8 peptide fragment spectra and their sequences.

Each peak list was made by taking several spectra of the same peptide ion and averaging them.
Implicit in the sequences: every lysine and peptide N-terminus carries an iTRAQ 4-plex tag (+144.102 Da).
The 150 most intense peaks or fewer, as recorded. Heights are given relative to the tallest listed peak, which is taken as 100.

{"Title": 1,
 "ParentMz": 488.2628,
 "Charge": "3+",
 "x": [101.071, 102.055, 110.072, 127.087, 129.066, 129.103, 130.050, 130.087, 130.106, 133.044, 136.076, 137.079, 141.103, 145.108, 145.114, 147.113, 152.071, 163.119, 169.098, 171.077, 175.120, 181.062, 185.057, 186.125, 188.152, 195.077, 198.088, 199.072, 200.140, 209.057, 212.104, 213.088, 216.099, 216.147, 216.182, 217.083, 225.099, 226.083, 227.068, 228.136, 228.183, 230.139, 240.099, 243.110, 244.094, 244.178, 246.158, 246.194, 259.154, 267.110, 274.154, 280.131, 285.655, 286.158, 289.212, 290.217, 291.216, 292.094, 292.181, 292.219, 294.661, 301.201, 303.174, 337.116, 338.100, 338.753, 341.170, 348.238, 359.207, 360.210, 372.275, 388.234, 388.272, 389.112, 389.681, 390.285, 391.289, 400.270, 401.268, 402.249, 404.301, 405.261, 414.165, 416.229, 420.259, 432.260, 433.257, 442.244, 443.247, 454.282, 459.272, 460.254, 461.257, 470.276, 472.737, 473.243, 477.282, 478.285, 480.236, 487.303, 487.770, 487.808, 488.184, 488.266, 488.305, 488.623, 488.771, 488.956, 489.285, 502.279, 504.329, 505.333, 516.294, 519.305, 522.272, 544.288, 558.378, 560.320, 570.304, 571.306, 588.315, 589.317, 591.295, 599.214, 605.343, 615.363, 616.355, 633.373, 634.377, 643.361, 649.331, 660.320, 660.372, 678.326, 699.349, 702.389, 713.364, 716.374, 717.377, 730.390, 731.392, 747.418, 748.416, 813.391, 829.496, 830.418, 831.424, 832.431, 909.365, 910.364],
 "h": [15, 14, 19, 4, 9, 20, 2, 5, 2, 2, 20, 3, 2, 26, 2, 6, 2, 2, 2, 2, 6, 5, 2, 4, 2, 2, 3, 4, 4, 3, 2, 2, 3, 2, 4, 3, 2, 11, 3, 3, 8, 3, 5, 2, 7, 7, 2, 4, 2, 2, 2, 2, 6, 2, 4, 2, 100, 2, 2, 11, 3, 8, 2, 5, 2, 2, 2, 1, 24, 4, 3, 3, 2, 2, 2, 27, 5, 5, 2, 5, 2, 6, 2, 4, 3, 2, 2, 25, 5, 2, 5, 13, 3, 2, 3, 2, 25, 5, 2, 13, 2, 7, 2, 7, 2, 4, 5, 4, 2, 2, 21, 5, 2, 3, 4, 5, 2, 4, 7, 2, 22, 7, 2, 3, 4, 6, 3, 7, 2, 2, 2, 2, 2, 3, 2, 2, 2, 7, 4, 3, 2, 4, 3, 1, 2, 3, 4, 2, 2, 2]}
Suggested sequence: VDTQQNENVK
Reliability: 99%
Modified residues: only the fixed ones
Matched peaks:
  291.216 y1
  390.285 y2
  145.108 intact tag
  442.244 b3-H2O
  359.207 b2
  588.315 b4
  504.329 y3
  101.071 Imm-Q
  102.055 Imm-E
  460.254 b3
  226.083 int(NE-H2O)
  292.219 y1 isotope
  716.374 b5
  633.373 y4
  488.266 p+++
  244.178 b1
  570.304 b4-H2O
  589.317 b4 isotope
  244.094 int(NE)
  615.363 y4-H2O
  443.247 b3-H2O isotope
  505.333 y3 isotope
  391.289 y2 isotope
  747.418 y5
  560.320 a4
  199.072 int(DT-H2O)
  216.182 a1
  717.377 b5 isotope
  360.210 b2 isotope
  730.390 y5-NH3
  216.099 int(NE-CO)
  372.275 y2-H2O
  217.083 int(DT)
  461.257 b3 isotope
  830.418 b6
  748.416 y5 isotope
  634.377 y4 isotope
  699.349 b5-NH3
  432.260 a3
  571.306 b4-H2O isotope
  243.110 int(QN)
  731.392 y5-NH3 isotope
  813.391 b6-NH3

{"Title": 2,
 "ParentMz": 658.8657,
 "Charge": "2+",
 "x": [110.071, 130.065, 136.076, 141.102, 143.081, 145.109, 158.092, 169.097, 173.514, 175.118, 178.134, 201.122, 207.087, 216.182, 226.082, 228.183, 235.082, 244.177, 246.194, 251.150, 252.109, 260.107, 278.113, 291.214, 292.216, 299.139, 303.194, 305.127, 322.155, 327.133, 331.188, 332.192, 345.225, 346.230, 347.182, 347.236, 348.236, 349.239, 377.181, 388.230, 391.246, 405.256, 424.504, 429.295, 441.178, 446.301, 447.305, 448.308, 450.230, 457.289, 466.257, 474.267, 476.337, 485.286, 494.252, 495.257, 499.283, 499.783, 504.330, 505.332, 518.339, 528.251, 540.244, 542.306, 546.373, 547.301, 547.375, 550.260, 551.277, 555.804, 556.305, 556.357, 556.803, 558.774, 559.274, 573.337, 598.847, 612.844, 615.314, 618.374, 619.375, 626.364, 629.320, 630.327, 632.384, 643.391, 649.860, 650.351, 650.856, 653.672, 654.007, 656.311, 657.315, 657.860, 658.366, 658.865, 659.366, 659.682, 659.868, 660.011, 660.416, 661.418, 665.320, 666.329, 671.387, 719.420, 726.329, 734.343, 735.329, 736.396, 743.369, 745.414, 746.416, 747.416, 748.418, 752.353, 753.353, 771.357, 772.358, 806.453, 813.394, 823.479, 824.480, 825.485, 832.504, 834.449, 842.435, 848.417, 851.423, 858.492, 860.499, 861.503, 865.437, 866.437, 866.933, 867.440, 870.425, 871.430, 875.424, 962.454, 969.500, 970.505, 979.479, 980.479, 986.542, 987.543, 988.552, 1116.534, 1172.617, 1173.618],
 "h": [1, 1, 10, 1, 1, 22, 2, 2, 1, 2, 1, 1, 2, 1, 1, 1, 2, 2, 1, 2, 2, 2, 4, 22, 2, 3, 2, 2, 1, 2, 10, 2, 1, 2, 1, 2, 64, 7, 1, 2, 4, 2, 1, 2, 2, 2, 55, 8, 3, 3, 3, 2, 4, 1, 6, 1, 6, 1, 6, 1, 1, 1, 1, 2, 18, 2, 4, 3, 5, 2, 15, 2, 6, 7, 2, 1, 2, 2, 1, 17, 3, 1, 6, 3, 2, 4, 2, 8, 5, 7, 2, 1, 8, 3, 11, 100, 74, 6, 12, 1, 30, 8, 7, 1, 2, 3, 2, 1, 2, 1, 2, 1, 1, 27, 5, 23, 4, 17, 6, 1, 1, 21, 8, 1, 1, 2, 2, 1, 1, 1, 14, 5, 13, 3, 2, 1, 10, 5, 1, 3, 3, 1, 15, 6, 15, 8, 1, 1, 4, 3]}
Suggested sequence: WYYNVVGK
Reliability: 99%
Modified residues: only the fixed ones
Matched peaks:
  658.865 p++
  659.366 p++ isotope
  348.236 y2
  447.305 y3
  145.109 intact tag
  291.214 y1
  823.479 y6
  546.373 y4
  771.357 b4
  986.542 y7
  659.868 p++ 2nd isotope
  136.076 Imm-Y
  870.425 b5
  331.188 b1
  448.308 y3 isotope
  987.543 y7 isotope
  824.480 y6 isotope
  650.351 p-NH3++
  349.239 y2 isotope
  772.358 b4 isotope
  629.320 a3
  494.252 b2
  871.430 b5 isotope
  650.856 p-NH3++ isotope
  278.113 int(YN)
  547.375 y4 isotope
  643.391 y5-NH3
  969.500 b6
  299.139 int(YY-CO)
  630.327 a3 isotope
  466.257 a2
  327.133 int(YY)
  842.435 a5
  649.860 p-H2O++
  743.369 a4
  303.194 a1
  292.216 y1 isotope
  332.192 b1 isotope
  441.178 int(YYN)
  429.295 y3-H2O
  970.505 b6 isotope
  377.181 int(YNV)
  495.257 b2 isotope
  540.244 int(YYNV)
  988.552 y7 2nd isotope
  825.485 y6 2nd isotope
  806.453 y6-NH3

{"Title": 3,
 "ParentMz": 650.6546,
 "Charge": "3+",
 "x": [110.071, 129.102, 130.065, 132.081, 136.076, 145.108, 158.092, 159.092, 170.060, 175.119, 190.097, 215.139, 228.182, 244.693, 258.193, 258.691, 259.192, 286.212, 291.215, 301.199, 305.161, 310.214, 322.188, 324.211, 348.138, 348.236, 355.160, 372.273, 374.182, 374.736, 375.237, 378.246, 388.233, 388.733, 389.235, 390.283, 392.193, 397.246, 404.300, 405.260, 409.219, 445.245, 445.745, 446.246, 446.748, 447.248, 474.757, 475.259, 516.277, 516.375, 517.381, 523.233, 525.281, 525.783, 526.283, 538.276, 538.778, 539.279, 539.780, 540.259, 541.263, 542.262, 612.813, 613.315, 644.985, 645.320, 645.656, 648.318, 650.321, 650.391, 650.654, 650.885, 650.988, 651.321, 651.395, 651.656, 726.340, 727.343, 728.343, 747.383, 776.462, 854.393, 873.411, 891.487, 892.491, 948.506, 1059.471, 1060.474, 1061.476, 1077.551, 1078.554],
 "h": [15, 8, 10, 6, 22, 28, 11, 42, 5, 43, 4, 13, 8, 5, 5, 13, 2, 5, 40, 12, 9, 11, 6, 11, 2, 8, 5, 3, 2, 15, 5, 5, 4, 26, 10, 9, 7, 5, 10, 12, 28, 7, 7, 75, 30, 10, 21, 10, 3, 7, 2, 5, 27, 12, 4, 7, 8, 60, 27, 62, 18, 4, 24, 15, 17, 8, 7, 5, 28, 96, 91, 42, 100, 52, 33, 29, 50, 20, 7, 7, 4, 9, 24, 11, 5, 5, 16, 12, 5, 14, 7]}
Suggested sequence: VKMEDGEFWMSFR
Reliability: 99%
Modified residues: only the fixed ones
Matched peaks:
  650.988 p+++ isotope
  650.654 p+++
  446.246 b5++
  540.259 y4
  539.279 b7++
  651.321 p+++ 2nd isotope
  726.340 y5
  175.119 y1
  159.092 Imm-W
  446.748 b5++ isotope
  651.656 p+++ 3rd isotope
  409.219 y3
  145.108 intact tag
  539.780 b7++ isotope
  388.733 b4++
  612.813 b8++
  873.411 y6
  474.757 b6++
  727.343 y5 isotope
  541.263 y4 isotope
  644.985 p-NH3+++
  1059.471 y8
  613.315 b8++ isotope
  1077.551 b7
  258.691 b2++
  1060.474 y8 isotope
  324.211 b3++
  158.092 y1-NH3
  891.487 b5
  475.259 b6++ isotope
  389.235 b4++ isotope
  447.248 b5++ 2nd isotope
  305.161 y2-NH3
  645.320 p-NH3+++ isotope
  1078.554 b7 isotope
  516.375 b2
  392.193 y3-NH3
  645.656 p-NH3+++ 2nd isotope
  728.343 y5 2nd isotope
  322.188 y2
  648.318 int(KMED)
  948.506 b6
  355.160 y5-NH3++
  892.491 b5 isotope
  1061.476 y8 2nd isotope
  523.233 y4-NH3
  542.262 y4 2nd isotope
  776.462 b4
  259.192 b2++ isotope
  517.381 b2 isotope

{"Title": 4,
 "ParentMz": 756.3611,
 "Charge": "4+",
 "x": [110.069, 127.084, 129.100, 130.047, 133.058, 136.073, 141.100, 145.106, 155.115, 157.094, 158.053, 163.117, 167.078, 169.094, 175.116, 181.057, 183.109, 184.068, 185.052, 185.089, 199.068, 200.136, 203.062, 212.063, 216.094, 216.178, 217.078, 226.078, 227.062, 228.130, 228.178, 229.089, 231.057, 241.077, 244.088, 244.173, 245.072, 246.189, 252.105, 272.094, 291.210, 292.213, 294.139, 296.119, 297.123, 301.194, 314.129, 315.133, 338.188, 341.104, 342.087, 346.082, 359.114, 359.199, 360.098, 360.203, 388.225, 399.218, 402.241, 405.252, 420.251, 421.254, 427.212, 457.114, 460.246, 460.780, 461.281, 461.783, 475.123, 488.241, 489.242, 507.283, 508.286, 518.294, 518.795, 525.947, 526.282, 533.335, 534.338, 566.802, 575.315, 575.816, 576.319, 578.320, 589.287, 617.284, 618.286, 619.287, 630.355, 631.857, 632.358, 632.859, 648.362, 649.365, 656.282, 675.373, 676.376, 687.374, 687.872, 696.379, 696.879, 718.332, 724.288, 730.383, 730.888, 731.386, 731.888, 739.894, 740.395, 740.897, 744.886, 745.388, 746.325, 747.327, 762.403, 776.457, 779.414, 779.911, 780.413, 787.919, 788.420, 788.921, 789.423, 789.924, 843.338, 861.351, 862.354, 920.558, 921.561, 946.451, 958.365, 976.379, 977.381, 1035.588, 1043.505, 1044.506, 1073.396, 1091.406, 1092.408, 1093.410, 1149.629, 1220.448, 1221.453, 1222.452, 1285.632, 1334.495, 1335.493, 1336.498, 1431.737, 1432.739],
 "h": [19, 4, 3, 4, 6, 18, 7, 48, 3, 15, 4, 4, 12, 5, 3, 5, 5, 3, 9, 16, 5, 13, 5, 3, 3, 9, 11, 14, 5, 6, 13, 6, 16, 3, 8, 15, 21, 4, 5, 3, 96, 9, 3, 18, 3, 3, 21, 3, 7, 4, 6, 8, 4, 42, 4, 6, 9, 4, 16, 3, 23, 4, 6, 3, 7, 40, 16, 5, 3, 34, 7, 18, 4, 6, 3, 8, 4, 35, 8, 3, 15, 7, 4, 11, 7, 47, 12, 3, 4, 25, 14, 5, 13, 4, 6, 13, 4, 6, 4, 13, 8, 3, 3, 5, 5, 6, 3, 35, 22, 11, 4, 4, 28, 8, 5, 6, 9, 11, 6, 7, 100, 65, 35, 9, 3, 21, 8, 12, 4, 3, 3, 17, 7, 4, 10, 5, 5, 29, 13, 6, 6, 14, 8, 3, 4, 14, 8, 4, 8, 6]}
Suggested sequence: VDEEEDDDENIPSELNDKDLEK
Reliability: 99%
Modified residues: only the fixed ones
Matched peaks:
  788.420 y11++
  291.210 y1
  788.921 y11++ isotope
  145.106 intact tag
  617.284 b4
  359.199 b2
  460.780 y5++
  533.335 y3
  789.423 y11++ 2nd isotope
  739.894 y10++
  488.241 b3
  1091.406 b8
  746.325 b5
  631.857 y8++
  420.251 y2
  740.395 y10++ isotope
  861.351 b6
  314.129 int(PSE)
  245.072 int(DE)
  296.119 int(PSE-H2O)
  976.379 b7
  461.281 y5++ isotope
  402.241 y2-H2O
  231.057 int(DD)
  185.089 int(PS)
  575.315 y7++
  244.173 b1
  157.094 int(PS-CO)
  1220.448 b9
  1334.495 b10
  226.078 int(EN-H2O)
  632.358 y8++ isotope
  200.136 int(NI-CO)
  696.379 y9++
  648.362 y4
  1092.408 b8 isotope
  167.078 int(PS-H2O)
  618.286 b4 isotope
  920.558 y5
  217.078 int(SE)
  740.897 y10++ 2nd isotope
  779.911 y11-NH3++
  216.178 a1
  388.225 int(DK)
  779.414 y11-H2O++
  292.213 y1 isotope
  789.924 y11++ 3rd isotope
  747.327 b5 isotope
  534.338 y3 isotope
  696.879 y9++ isotope
  1335.493 b10 isotope
  1221.453 b9 isotope
  862.354 b6 isotope
  346.082 int(DDD)
  525.947 y11+++
  244.088 int(EN)
  589.287 a4
  575.816 y7++ isotope
  977.381 b7 isotope
  489.242 b3 isotope
  460.246 a3
  656.282 int(PSELND)
  518.294 y6++
  780.413 y11-NH3++ isotope
  731.386 y10-NH3++
  228.130 int(NI)
  1093.410 b8 2nd isotope
  687.374 y9-H2O++
  427.212 int(IPSE)
  1149.629 y7
  342.087 int(EDD-H2O)
  360.203 b2 isotope
  227.062 int(DE-H2O)
  199.068 int(SE-H2O)
  632.859 y8++ 2nd isotope
  203.062 int(DD-CO)
  730.888 y10-H2O++
  1073.396 b8-H2O
  461.783 y5++ 2nd isotope
  921.561 y5 isotope
  687.872 y9-H2O++ isotope
  421.254 y2 isotope
  1336.498 b10 2nd isotope
  526.282 y11+++ isotope
  649.365 y4 isotope
  341.104 int(DEN-H2O)
  359.114 int(DEN)
  360.098 int(EDD)
  576.319 y7++ 2nd isotope
  1035.588 y6
  630.355 y4-H2O
  958.365 b7-H2O
  731.888 y10-NH3++ isotope
  216.094 int(EN-CO)
  619.287 b4 2nd isotope
  566.802 y7-NH3++
  843.338 b6-H2O
  718.332 a5
  315.133 int(PSE) isotope
  1222.452 b9 2nd isotope
  518.795 y6++ isotope
  297.123 int(PSE-H2O) isotope
  475.123 int(EDDD)

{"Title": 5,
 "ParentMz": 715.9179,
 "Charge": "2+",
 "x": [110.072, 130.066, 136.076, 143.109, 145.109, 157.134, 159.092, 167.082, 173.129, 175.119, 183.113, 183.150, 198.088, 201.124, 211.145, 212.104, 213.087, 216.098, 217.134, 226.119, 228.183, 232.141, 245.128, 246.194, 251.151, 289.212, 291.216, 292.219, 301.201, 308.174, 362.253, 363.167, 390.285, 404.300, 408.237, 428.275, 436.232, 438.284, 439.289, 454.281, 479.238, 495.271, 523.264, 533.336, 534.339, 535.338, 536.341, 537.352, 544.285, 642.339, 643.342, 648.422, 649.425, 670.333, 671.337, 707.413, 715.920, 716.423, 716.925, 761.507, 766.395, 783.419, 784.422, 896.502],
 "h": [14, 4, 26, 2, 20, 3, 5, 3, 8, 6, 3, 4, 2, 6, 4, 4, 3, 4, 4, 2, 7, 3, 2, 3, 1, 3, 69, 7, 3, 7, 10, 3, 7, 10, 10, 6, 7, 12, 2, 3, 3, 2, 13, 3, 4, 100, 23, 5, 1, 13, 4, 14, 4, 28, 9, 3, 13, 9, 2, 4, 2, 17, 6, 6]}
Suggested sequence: YTNFLIPFK
Reliability: 99%
Modified residues: only the fixed ones
Matched peaks:
  535.338 y3
  291.216 y1
  670.333 b4
  136.076 Imm-Y
  536.341 y3 isotope
  145.109 intact tag
  783.419 b5
  648.422 y4
  523.264 b3
  715.920 p++
  642.339 a4
  438.284 y2
  716.423 p++ isotope
  671.337 b4 isotope
  308.174 b1
  292.219 y1 isotope
  784.422 b5 isotope
  896.502 b6
  537.352 y3 2nd isotope
  649.425 y4 isotope
  216.098 int(TN)
  211.145 int(IP)
  643.342 a4 isotope
  183.150 int(IP-CO)
  761.507 y5
  217.134 int(PF-CO)
  363.167 int(TNF)
  707.413 p-NH3++
  245.128 int(PF)
  439.289 y2 isotope
  716.925 p++ 2nd isotope
  495.271 a3
  766.395 b5-NH3
  198.088 int(TN-H2O)

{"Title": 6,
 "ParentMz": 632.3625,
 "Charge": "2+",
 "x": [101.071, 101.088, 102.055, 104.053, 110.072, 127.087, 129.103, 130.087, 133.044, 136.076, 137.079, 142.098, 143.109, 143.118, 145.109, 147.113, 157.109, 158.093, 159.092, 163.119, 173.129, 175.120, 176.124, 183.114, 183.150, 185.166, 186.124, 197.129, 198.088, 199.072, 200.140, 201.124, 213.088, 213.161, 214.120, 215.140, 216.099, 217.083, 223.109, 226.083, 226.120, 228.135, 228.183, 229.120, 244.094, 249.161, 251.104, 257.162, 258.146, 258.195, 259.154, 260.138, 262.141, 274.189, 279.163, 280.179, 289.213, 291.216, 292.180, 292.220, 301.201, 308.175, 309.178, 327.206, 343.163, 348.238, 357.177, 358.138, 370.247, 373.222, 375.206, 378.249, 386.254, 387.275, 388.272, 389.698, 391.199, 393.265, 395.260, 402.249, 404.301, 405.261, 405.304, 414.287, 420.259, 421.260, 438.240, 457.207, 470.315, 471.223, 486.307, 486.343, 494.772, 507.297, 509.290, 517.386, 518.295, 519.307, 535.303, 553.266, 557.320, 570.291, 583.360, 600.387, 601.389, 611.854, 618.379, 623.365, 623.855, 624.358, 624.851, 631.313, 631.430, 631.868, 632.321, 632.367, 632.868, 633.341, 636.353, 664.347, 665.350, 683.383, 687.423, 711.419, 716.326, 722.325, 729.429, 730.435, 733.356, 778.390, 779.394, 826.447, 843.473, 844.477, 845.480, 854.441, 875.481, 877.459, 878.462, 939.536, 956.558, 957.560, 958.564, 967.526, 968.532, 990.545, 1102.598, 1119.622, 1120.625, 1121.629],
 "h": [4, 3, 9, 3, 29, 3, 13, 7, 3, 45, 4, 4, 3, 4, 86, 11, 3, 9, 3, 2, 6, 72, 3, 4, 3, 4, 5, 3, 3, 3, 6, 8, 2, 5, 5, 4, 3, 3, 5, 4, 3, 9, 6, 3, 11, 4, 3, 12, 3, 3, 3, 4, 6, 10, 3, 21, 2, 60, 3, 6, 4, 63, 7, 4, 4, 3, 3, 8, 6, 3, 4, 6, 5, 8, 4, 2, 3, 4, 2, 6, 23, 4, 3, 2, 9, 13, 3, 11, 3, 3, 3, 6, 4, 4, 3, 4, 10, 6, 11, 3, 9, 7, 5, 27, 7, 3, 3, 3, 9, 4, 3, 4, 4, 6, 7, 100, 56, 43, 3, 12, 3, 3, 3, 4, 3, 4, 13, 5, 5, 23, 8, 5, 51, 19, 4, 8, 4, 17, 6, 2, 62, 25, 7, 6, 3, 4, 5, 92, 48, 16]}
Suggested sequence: YINENVIVR
Reliability: 99%
Modified residues: only the fixed ones
Matched peaks:
  632.367 p++
  145.109 intact tag
  175.120 y1
  308.175 b1
  956.558 y8
  632.868 p++ isotope
  843.473 y7
  136.076 Imm-Y
  600.387 y5
  957.560 y8 isotope
  778.390 b5
  280.179 a1
  844.477 y7 isotope
  877.459 b6
  729.429 y6
  421.260 b2
  257.162 y2-NH3
  664.347 b4
  457.207 int(NENV)
  535.303 b3
  244.094 int(NE)
  274.189 y2
  102.055 Imm-E
  623.855 p-NH3++
  158.093 y1-NH3
  228.135 int(IN)
  358.138 int(NEN)
  387.275 y3
  779.394 b5 isotope
  601.389 y5 isotope
  958.564 y8 2nd isotope
  309.178 b1 isotope
  878.462 b6 isotope
  370.247 y3-NH3
  200.140 int(IN-CO)
  486.343 y4
  826.447 y7-NH3
  730.435 y6 isotope
  213.161 int(VI)
  186.124 int(NV-CO)
  583.360 y5-NH3
  214.120 int(NV)
  845.480 y7 2nd isotope
  185.166 int(VI-CO)
  343.163 int(ENV)
  393.265 a2
  137.079 Imm-Y isotope
  624.358 p-NH3++ isotope
  388.272 y3 isotope
  990.545 b7
  711.419 y6-H2O
  226.083 int(NE-H2O)
  327.206 int(NVI)
  623.365 p-H2O++
  665.350 b4 isotope
  176.124 y1 isotope
  216.099 int(NE-CO)
  636.353 a4
  471.223 int(INEN)
  157.109 y1-H2O
  624.851 p-NH3++ 2nd isotope
  357.177 int(INE)
  292.180 y5-NH3++
  939.536 y8-NH3

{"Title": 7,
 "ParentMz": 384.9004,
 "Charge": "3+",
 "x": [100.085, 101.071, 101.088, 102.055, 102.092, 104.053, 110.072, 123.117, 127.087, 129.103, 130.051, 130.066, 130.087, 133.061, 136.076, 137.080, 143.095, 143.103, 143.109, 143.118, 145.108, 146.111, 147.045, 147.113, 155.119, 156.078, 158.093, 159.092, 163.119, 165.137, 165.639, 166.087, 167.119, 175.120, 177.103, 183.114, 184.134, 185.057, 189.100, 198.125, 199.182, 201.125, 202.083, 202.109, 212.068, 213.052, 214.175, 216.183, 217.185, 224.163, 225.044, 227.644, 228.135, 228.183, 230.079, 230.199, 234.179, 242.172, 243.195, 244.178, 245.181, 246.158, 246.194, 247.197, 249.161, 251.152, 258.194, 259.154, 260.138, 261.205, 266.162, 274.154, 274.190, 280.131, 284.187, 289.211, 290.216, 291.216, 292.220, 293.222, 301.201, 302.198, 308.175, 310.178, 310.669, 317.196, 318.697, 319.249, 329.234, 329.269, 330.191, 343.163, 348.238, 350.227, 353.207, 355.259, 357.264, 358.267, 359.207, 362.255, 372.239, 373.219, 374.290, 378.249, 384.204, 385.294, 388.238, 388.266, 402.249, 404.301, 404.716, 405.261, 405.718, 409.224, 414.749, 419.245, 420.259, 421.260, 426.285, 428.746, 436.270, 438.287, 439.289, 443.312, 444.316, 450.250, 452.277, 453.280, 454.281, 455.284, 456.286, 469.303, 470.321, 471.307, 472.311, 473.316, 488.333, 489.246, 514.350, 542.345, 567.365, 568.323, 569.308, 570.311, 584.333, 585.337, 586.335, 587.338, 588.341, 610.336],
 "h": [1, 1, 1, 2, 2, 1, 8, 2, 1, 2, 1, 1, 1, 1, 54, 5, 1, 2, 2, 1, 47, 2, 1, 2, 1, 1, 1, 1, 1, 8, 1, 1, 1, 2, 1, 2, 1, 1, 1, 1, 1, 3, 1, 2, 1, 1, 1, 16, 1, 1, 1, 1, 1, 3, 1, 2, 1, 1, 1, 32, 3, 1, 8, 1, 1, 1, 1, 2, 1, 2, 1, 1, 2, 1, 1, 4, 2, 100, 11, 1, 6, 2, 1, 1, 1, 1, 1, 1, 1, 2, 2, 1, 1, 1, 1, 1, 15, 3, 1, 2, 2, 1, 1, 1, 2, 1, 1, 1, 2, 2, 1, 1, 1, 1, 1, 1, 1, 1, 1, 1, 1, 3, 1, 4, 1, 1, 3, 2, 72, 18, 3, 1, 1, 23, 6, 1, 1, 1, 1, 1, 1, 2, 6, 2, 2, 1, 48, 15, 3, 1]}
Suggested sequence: VINDLYK
Reliability: 99%
Modified residues: only the fixed ones
Matched peaks:
  291.216 y1
  454.281 y2
  136.076 Imm-Y
  586.335 b4
  145.108 intact tag
  244.178 b1
  471.307 b3
  455.284 y2 isotope
  216.183 a1
  587.338 b4 isotope
  357.264 b2
  292.220 y1 isotope
  569.308 b4-NH3
  472.311 b3 isotope
  137.080 Imm-Y isotope
  443.312 a3
  245.181 b1 isotope
  456.286 y2 2nd isotope
  358.267 b2 isotope
  588.341 b4 2nd isotope
  570.311 b4-NH3 isotope
  329.269 a2
  146.111 intact tag isotope
  568.323 b4-H2O
  274.190 y1-NH3
  567.365 y3
  293.222 y1 2nd isotope
  436.270 y2-H2O
  217.185 a1 isotope
  202.083 int(ND-CO)
  444.316 a3 isotope
  227.644 y2++
  230.079 int(ND)
  343.163 int(IND)
  473.316 b3 2nd isotope
  228.135 y4+++
  284.187 y3++

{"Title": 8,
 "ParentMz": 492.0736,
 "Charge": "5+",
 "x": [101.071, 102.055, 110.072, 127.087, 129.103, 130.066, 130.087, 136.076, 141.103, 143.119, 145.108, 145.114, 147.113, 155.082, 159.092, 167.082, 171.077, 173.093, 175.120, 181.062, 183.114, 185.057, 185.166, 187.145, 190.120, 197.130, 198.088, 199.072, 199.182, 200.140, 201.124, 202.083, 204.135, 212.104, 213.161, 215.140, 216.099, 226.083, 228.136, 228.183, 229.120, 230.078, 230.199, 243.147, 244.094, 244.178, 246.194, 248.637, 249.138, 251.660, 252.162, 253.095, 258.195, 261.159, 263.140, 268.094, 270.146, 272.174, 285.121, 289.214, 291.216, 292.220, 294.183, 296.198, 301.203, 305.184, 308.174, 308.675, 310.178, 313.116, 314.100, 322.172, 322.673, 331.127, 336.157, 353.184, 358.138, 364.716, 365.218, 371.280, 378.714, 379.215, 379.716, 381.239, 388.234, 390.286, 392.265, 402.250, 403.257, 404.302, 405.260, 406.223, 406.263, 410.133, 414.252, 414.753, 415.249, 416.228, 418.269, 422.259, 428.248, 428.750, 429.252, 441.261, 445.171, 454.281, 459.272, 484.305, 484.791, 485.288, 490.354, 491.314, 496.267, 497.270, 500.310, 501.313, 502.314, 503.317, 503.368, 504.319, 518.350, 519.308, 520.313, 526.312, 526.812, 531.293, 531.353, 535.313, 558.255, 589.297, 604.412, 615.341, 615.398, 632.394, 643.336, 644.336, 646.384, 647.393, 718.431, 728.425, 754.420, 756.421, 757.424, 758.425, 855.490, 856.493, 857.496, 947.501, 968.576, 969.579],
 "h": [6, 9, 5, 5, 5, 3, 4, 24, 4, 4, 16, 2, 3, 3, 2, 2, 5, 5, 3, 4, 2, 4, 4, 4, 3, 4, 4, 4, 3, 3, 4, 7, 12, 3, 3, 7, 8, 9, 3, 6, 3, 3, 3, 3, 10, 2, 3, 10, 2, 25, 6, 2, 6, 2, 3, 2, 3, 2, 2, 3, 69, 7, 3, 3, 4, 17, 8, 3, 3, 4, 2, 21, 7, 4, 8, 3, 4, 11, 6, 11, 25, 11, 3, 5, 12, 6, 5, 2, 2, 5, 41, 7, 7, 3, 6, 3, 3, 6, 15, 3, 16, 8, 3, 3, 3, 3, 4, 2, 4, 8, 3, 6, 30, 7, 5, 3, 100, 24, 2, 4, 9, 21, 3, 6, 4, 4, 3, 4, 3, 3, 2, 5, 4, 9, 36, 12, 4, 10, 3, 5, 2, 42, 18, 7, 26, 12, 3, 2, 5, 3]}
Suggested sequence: VHDFLVLTSQSNENLLPNK
Reliability: 99%
Modified residues: only the fixed ones
Protein match: High molecular weight rhoptry protein 2 (RhopH2, C0H571)
Protein's organism: Plasmodium falciparum
Matched peaks:
  502.314 y3
  291.216 y1
  756.421 b5
  405.260 y2
  643.336 b4
  496.267 b3
  855.490 b6
  378.714 b5++
  251.660 y3++
  503.317 y3 isotope
  322.172 b4++
  757.424 b5 isotope
  428.248 b6++
  145.108 intact tag
  856.493 b6 isotope
  644.336 b4 isotope
  388.234 y2-NH3
  379.215 b5++ isotope
  244.094 int(NE)
  248.637 b3++
  226.083 int(NE-H2O)
  102.055 Imm-E
  216.099 int(SQ)
  428.750 b6++ isotope
  485.288 y3-NH3
  497.270 b3 isotope
  215.140 int(LT)
  292.220 y1 isotope
  758.425 b5 2nd isotope
  202.083 int(SN)
  322.673 b4++ isotope
  406.263 y2 isotope
  526.312 b8-H2O++
  101.071 Imm-Q
  252.162 y3++ isotope
  110.072 Imm-H
  968.576 b7
  381.239 b2
  728.425 a5
  615.341 a4
  187.145 int(LT-CO)
  197.130 int(LT-H2O)
  358.138 int(NEN)
  526.812 b8-H2O++ isotope
  484.791 b7++
  185.166 int(LV-CO)
  331.127 int(SNE)
  615.398 y4
  313.116 int(SNE-H2O)
  198.088 int(SQ-H2O)
  504.319 y3 2nd isotope
  535.313 b8++
  212.104 int(PN)
  200.140 int(NL-CO)
  857.496 b6 2nd isotope
  228.136 int(NL)
  969.579 b7 isotope
  243.147 y3-NH3++
  379.716 b5++ 2nd isotope
  445.171 int(SNEN)
  213.161 int(LV)
  429.252 b6++ 2nd isotope
  261.159 int(FL)
  249.138 b3++ isotope
  484.305 y3-H2O
  244.178 b1
  253.095 int(HD)

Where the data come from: Sample: Plasmodium falciparum. The data were collected using HCD fragmentation.